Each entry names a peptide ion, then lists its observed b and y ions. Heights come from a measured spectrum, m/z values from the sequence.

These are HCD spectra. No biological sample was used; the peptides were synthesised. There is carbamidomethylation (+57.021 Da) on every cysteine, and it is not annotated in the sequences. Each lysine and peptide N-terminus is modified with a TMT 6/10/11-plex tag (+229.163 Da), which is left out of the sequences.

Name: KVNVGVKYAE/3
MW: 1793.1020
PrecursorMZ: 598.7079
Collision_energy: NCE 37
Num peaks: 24
148.060 7 y1
219.098 5 y2
294.218 40 b1 2+
343.752 26 b2 2+
370.213 1 y4 2+
382.161 1 y3
400.773 100 b3 2+
450.308 21 b4 2+
478.818 56 b5 2+
528.352 29 b6 2+
587.428 17 b1
686.497 5 b2
706.981 5 b7 2+
739.419 29 y4
788.513 2 b8 2+
800.539 15 b3
838.487 7 y5
895.509 31 y6
899.608 9 b4
956.629 12 b5
994.577 9 y7
1055.698 10 b6
1108.620 9 y8
1207.688 6 y9

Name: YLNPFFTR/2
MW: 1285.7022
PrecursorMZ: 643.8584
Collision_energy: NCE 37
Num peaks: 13
175.119 36 y1
276.167 6 y2
393.234 33 b1
423.235 4 y3
506.318 23 b2
570.303 2 y4
620.361 100 b3
667.356 24 y5
717.413 6 b4
781.399 17 y6
864.482 26 b5
894.483 24 y7
1011.550 9 b6

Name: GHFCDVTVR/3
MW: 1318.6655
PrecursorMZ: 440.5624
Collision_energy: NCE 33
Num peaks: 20
175.119 18 y1
212.629 20 b2 2+
274.187 6 y2
286.163 8 b3 2+
287.192 17 b1
366.178 8 b4 2+
375.184 2 y6 2+
375.235 23 y3
423.692 33 b5 2+
424.251 100 b2
448.718 2 y7 2+
473.226 3 b6 2+
474.303 35 y4
517.248 2 y8 2+
571.319 17 b3
589.330 45 y5
731.350 2 b4
749.361 42 y6
846.377 3 b5
896.429 8 y7

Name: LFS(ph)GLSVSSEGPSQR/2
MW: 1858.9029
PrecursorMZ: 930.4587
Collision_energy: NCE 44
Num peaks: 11
175.119 68 y1
303.178 10 y2
343.254 100 b1
487.262 18 y4
490.323 28 b2
544.284 82 y5
673.326 7 y6
847.390 13 y8
946.459 4 y9
1033.491 9 y10
1203.596 7 y12

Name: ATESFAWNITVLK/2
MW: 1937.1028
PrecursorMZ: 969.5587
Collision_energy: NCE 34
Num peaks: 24
301.207 38 b1
376.276 100 y1
402.255 24 b2
489.360 82 y2
531.298 45 b3
588.428 37 y3
618.330 42 b4
689.476 70 y4
765.398 48 b5
802.560 26 y5
836.435 94 b6
916.603 47 y6
1022.514 38 b7
1102.682 38 y7
1136.557 46 b8
1173.719 21 y8
1249.641 32 b9
1320.788 10 y9
1350.689 18 b10
1407.820 17 y10
1449.758 12 b11
1536.862 6 y11
1562.842 10 b12
1637.910 6 y12

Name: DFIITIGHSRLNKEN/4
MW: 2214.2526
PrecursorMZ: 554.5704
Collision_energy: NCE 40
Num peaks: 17
133.061 11 y1
345.197 56 b1
367.206 3 y4 2+
409.565 3 y8 3+
428.572 3 y9 3+
492.266 85 b2
501.798 3 y6 2+
545.314 16 y7 2+
605.350 100 b3
613.844 12 y8 2+
619.361 5 y3
642.354 60 y9 2+
698.897 21 y10 2+
718.434 28 b4
749.420 36 y11 2+
805.962 8 y12 2+
819.481 12 b5

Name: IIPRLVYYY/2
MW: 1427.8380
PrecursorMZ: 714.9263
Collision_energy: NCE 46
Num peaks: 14
182.081 6 y1
343.254 69 b1
345.145 9 y2
355.250 26 b4 2+
411.792 5 b5 2+
456.338 100 b2
461.326 3 b6 2+
553.391 3 b3
709.492 3 b4
822.576 1 b5
876.461 1 y6
921.645 1 b6
973.514 11 y7
1086.598 5 y8

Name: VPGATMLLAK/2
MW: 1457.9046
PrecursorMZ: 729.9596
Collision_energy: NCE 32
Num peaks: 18
329.239 87 b1
376.276 13 y1
447.313 16 y2
483.313 1 b3
554.350 4 b4
560.397 14 y3
565.844 17 y9 2+
655.398 2 b5
673.481 8 y4
786.438 3 b6
804.521 5 y5
899.522 5 b7
905.569 6 y6
976.606 3 y7
1012.606 4 b8
1033.628 4 y8
1083.643 6 b9
1130.681 100 y9

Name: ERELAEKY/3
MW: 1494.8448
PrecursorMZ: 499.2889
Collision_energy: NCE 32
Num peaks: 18
182.081 21 y1
258.161 19 b2 2+
322.682 52 b3 2+
359.213 7 b1
379.224 14 b4 2+
414.742 29 b5 2+
479.264 52 b6 2+
539.339 100 y2
569.327 7 y7 2+
644.357 12 b3
657.893 7 b7 2+
668.382 86 y3
739.419 81 y4
757.441 7 b4
828.478 12 b5
852.503 40 y5
957.520 24 b6
981.545 12 y6

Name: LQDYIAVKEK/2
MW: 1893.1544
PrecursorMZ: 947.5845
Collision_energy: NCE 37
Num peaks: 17
343.254 41 b1
376.276 39 y1
471.313 23 b2
505.318 15 y2
586.340 100 b3
654.918 22 y7 2+
695.429 8 b8 2+
749.403 33 b4
759.950 7 b9 2+
776.461 8 y9 2+
933.524 32 b6
961.645 20 y4
1032.682 35 y5
1145.766 13 y6
1308.829 20 y7
1423.856 9 y8
1551.915 8 y9

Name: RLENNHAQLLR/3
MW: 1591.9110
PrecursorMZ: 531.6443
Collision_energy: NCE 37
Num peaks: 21
175.119 100 y1
288.203 5 y2
314.703 9 b3 2+
369.224 19 y6 2+
371.724 9 b4 2+
386.271 5 b1
401.287 12 y3
428.746 23 b5 2+
483.267 53 y8 2+
497.275 44 b6 2+
529.346 33 y4
532.794 50 b7 2+
596.823 59 b8 2+
600.383 66 y5
628.398 5 b3
653.365 20 b9 2+
709.907 20 b10 2+
737.442 19 y6
742.441 9 b4
856.484 22 b5
965.528 6 y8

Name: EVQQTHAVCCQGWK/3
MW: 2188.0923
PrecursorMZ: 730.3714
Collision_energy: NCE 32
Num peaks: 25
359.213 5 b1
376.276 41 y1
454.237 8 y5 2+
458.281 6 b2
476.756 90 b6 2+
512.275 100 b7 2+
534.252 2 y6 2+
561.809 49 b8 2+
586.340 13 b3
619.377 44 y3
641.824 19 b9 2+
687.834 14 y9 2+
714.398 21 b4
747.435 23 y4
785.869 17 b11 2+
814.380 9 b12 2+
815.446 45 b5
907.466 32 y5
915.951 3 y13 2+
952.505 11 b6
1023.542 6 b7
1067.496 63 y6
1122.610 6 b8
1166.565 35 y7
1237.602 24 y8

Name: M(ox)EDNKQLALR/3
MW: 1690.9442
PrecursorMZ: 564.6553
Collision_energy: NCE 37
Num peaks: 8
175.119 73 y1
536.345 100 y7 2+
593.859 18 y8 2+
600.383 9 y5
610.821 18 b6 2+
658.380 36 y9 2+
667.363 9 b7 2+
702.881 18 b8 2+

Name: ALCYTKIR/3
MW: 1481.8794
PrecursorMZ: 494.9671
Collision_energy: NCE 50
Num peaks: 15
175.119 74 y1
288.203 11 y2
301.207 100 b1
323.234 1 y3 2+
414.291 67 b2
455.290 2 y5 2+
535.305 2 y6 2+
574.322 41 b3
591.847 1 y7 2+
645.461 2 y3
737.385 10 b4
746.509 2 y4
838.433 4 b5
909.572 3 y5
1069.603 4 y6